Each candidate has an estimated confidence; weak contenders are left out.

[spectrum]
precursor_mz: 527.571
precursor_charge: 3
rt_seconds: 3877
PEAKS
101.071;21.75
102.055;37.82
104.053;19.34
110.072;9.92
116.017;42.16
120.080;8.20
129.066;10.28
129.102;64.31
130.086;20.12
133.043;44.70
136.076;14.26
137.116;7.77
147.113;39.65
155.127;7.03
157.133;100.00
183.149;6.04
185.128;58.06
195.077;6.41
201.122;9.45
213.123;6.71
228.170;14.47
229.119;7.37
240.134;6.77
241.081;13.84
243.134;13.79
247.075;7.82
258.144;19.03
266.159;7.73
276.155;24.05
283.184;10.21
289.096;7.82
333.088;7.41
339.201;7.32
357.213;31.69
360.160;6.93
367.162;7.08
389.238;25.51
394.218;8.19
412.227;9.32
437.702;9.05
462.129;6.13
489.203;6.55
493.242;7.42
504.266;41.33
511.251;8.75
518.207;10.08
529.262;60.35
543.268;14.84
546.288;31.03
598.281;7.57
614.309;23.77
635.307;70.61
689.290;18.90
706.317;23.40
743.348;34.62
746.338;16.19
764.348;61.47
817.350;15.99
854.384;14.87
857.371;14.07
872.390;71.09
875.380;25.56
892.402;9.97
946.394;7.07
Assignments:
147.113  y(1)+
276.155  y(2)+
389.238  y(3)+
504.266  y(4)+
635.307  y(5)+
764.348  y(6)+
892.402  y(7)+
228.170  b(2)+
357.213  b(3)+
529.262  b(5)+
689.290  b(6)+
817.350  b(7)+
946.394  b(8)+
129.102  y(1)-H2O+
130.086  y(1)-NH3+
258.144  y(2)-H2O+
746.338  y(6)-H2O+
875.380  y(7)-NH3+
437.702  y(7)-H2O++
518.207  y(8)-NH3++
339.201  b(3)-H2O+
511.251  b(5)-H2O+
201.122  int VE-CO
229.119  int VE
243.134  int LE
247.075  int MD
289.096  int C[+57.0215]Q
333.088  int GDC[+57.0215]
360.160  int MDL
462.129  int EGDC[+57.0215]
489.203  int EMDL
101.071  imm(Q)
102.055  imm(E)
104.053  imm(M)
133.043  imm(C(cam))
Candidate peptides:
  KVEGDC[+57.0215]QEMDLEK (confidence 99%)
Modified residues: carbamidomethylation on C6 | Molecular formula: C63H105N17O26S2 | Matched intensity: 58% | Bond coverage: 10 of 12 | From protein: P antigen family member 4 (PAGE4, O60829) | Organism: Homo sapiens

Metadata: Sampled organism(s): Homo sapiens. Sample details: material: prostate tissue (FFPE radical prostatectomy); extract: whole cell protein extract, SAX fractionated; method: Super-SILAC spike-in reference, Q Exactive. Peptides were produced with trypsin as the protease. Fragmentation by HCD.